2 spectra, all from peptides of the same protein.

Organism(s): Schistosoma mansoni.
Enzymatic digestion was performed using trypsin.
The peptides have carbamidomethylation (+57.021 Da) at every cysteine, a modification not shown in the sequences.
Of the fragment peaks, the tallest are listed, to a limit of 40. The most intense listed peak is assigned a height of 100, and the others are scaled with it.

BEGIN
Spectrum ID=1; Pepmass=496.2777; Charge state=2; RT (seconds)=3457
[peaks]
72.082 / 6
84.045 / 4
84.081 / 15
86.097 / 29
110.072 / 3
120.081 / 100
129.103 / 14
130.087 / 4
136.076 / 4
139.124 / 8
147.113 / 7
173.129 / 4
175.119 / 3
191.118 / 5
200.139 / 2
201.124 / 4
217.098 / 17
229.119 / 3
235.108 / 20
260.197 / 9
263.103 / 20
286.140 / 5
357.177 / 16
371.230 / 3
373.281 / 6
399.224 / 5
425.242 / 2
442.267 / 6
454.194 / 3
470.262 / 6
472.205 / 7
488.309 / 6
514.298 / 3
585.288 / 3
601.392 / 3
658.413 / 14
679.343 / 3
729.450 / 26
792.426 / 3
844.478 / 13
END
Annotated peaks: 147.11 [y1 +K], 260.20 [y2 +L], 373.28 [y3 +I], 488.31 [y4 +D], 601.39 [y5 +L], 658.41 [y6 +G], 729.45 [y7 +A], 844.48 [y8 +D], 263.10 [b2 +FD], 129.10 [y1-H2O], 130.09 [y1-NH3], 235.11 [a2], 201.12 [int. LD-CO], 229.12 [int. LD], 286.14 [int. GLD], 357.18 [int. DAGL], 399.22 [int. GLDI], 84.08 [imm. K-NH3], 86.10 [imm. L/I], 120.08 [imm. F]
Sequence: FDAGLDILK (confidence 0.99)

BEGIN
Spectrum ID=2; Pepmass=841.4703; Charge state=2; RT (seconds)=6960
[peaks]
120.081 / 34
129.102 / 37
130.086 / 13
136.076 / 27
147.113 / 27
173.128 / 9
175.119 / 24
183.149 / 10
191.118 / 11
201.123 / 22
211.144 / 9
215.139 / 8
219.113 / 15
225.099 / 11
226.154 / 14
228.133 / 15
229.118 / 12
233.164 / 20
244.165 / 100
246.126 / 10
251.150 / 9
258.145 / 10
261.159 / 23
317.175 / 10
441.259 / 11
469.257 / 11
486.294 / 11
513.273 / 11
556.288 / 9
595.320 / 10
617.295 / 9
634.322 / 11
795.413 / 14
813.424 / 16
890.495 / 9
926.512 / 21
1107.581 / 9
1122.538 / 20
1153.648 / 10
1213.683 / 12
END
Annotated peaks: 147.11 [y1 +K], 244.17 [y2 +P], 1213.68 [y12], 219.11 [b2 +AF], 469.26 [b4 +LH], 556.29 [b5 +S], 813.42 [b8 +GSL], 926.51 [b9 +I], 1153.65 [b11 +LN], 129.10 [y1-H2O], 130.09 [y1-NH3], 226.15 [y2-H2O], 795.41 [b8-H2O], 191.12 [a2], 441.26 [a4], 173.13 [int. SL-CO], 201.12 [int. SL], 225.10 [int. HS], 228.13 [int. LN], 233.16 [int. FL-CO], 251.15 [int. LH], 258.15 [int. GSL], 261.16 [int. FL], 120.08 [imm. F]
Sequence: AFLHSGSLILNVADPK (confidence 0.99)

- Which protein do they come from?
  Prohibitin (G4VS58).

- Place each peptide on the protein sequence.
  AFLHSGSLILNVADPK (262-277), FDAGLDILK (278-286).

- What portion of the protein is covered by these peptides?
  9% of the protein: 25 of 288 residues.